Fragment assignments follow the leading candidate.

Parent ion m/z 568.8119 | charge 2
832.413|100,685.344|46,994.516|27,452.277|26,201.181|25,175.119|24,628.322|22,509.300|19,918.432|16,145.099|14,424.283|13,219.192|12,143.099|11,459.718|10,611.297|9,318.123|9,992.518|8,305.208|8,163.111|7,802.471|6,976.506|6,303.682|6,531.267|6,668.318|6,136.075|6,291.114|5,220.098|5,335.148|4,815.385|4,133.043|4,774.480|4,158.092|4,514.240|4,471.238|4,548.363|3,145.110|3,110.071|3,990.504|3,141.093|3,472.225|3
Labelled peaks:
| m/z | ion |
|---|---|
| 133.043 | imm. C(cam) |
| 158.092 | y1-NH3 |
| 175.119 | y1 |
| 318.123 | y2-NH3 |
| 335.148 | y2 |
| 424.283 | a1 |
| 452.277 | b1 |
| 509.300 | b2 |
| 514.240 | y4-NH3 |
| 531.267 | y4 |
| 611.297 | y5-NH3 |
| 628.322 | y5 |
| 668.318 | y6-NH3 |
| 685.344 | y6 |
| 774.480 | a5 |
| 802.471 | b5 |
Peptide candidates: {"[+304.2054]-FGPPVC[+57.0215]R": 0.99}
Formula: C44[13C]7H81N14[15N]O12S
Error: -2.0 ppm
Order not fixed by the main ion series: P4-V5

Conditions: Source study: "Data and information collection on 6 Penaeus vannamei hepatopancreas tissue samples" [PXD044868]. Sample from Penaeus vannamei. Conditions of this sample: material: hepatopancreas; treatment: white spot syndrome virus infection; time: 12 h post infection. Proteolytic enzyme: trypsin. Mass spectrometer: Q Exactive HF.